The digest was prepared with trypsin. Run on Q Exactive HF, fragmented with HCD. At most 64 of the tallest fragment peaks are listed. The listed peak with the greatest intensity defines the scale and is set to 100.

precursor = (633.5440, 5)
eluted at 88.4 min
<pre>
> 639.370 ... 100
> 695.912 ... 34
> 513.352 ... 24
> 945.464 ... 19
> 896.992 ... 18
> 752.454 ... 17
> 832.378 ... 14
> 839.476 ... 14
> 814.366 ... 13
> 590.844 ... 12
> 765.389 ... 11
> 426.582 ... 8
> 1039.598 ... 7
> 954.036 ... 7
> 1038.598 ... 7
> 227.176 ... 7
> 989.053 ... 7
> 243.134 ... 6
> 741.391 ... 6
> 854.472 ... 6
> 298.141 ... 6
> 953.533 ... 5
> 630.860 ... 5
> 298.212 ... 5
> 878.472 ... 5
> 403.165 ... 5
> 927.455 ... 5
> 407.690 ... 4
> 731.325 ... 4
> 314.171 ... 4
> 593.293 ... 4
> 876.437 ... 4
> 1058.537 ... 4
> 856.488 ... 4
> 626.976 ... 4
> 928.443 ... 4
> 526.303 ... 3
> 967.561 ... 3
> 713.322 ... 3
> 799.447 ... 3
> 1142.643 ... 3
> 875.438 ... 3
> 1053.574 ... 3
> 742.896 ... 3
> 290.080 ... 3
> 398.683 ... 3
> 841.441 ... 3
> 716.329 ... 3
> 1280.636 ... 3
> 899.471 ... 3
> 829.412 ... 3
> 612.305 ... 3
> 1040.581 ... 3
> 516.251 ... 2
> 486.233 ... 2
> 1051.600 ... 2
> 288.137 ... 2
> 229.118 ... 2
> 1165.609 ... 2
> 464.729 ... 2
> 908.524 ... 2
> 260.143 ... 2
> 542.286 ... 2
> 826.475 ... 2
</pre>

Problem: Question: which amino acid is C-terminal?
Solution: Residue: arginine (R).

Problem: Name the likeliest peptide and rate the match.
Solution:
#1 KDGNASGTTLLEALDC(+71.04)ILPPTRPTDKPLR	probable, 90%

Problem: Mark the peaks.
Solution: y4 at 513.352, y7 at 826.475, y10++ at 590.844, y11++ at 639.370, y11+++ at 426.582, y12++ at 695.912, y13++ at 752.454, y14++ at 839.476, y15++ at 896.992, y16++ at 953.533, y17++ at 989.053, y18++ at 1053.574, b5 at 486.233, b9 at 832.378, b10 at 945.464, y11-NH3++ at 630.860, b8-H2O at 713.322, b9-H2O at 814.366, b9-H2O++ at 407.690, b10-H2O at 927.455, b10-NH3 at 928.443, LL internal at 227.176, LD internal at 229.118, LE internal at 243.134, C(+71.04)I-CO internal at 260.143, C(+71.04)I internal at 288.137, DC(+71.04) internal at 290.080, LEA internal at 314.171, LDC(+71.04) internal at 403.165, LDC(+71.04)I internal at 516.251, y16++ isotope at 954.036

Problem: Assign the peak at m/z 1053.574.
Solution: The peak at m/z 1053.574 belongs to y18++, i.e. the last 18 residues (EALDCILPPTRPTDKPLR), charge 2+.

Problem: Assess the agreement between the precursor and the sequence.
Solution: The theoretical value, m/z 633.5414, yields a relative error of +4.1 ppm.

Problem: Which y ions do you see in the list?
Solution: y4, y7, y10, y11, y12, y13, y14, y15, y16, y17 and y18.

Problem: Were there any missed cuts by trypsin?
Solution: The count is 1, after K1.